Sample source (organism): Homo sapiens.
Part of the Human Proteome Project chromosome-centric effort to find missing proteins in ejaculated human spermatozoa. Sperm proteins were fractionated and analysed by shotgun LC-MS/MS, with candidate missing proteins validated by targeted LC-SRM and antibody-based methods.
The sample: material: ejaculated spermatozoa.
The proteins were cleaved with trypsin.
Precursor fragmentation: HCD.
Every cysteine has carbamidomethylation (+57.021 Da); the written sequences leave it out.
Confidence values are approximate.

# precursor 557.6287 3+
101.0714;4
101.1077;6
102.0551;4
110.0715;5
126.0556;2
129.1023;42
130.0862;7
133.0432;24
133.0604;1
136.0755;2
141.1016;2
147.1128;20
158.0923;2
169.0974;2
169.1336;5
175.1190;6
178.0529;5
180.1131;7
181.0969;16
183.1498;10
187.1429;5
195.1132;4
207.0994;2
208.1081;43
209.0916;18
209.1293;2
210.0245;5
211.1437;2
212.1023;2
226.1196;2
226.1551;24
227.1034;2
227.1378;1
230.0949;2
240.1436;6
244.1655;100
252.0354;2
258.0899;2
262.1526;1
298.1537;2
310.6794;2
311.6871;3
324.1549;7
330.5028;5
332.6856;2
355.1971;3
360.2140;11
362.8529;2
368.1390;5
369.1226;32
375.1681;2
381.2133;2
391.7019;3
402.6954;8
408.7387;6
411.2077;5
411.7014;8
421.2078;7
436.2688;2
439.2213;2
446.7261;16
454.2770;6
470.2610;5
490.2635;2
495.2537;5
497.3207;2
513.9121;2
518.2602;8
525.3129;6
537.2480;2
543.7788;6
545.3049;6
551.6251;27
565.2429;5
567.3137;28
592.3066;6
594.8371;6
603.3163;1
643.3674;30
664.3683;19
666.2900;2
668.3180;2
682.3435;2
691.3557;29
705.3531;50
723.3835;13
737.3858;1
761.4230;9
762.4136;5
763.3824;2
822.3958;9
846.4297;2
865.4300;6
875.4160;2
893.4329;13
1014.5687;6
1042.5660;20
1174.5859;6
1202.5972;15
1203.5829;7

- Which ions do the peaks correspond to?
  a1 = 101.0714; imm K = 101.1077; imm E = 102.0551; y1-18 = 129.1023; y1-17 = 130.0862; imm C(cam) = 133.0432; AP-28 internal = 141.1016; y1 = 147.1128; AP internal = 169.0974; PP internal = 195.1132; b2-18 = 208.1081; b2-17 = 209.0916; b2 = 226.1196; y2-18 = 226.1551; PE internal = 227.1034; y2-17 = 227.1378; PC-28 internal = 230.0949; y2 = 244.1655; PC internal = 258.0899; PPE internal = 324.1549; y6^2 = 332.6856; y3-18 = 355.1971; b3-18 = 368.1390; b3-17 = 369.1226; y7^2 = 381.2133; b7-18^2 = 411.2077; b7-17^2 = 411.7014; PPPE internal = 421.2078; b8-18^2 = 446.7261; PVTR internal = 454.2770; y4 = 470.2610; b9-18^2 = 495.2537; PPPPE internal = 518.2602; PVTRA internal = 525.3129; b10-18^2 = 543.7788; y10^2 = 545.3049; parent-18^3 = 551.6251; b5-17 = 565.2429; y5 = 567.3137; b11-18^2 = 592.3066; y11^2 = 594.8371; y12^2 = 643.3674; y6 = 664.3683; b6-17 = 666.2900; b13-18^2 = 705.3531; y13^2 = 723.3835; y7 = 761.4230; b7-17 = 822.3958; b8-17 = 893.4329

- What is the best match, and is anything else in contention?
  QPCPVTRAPPPPEPK, near certain

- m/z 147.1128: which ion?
  The peak at m/z 147.1128 is assigned to y1, which represents the last residue (K), charge 1+.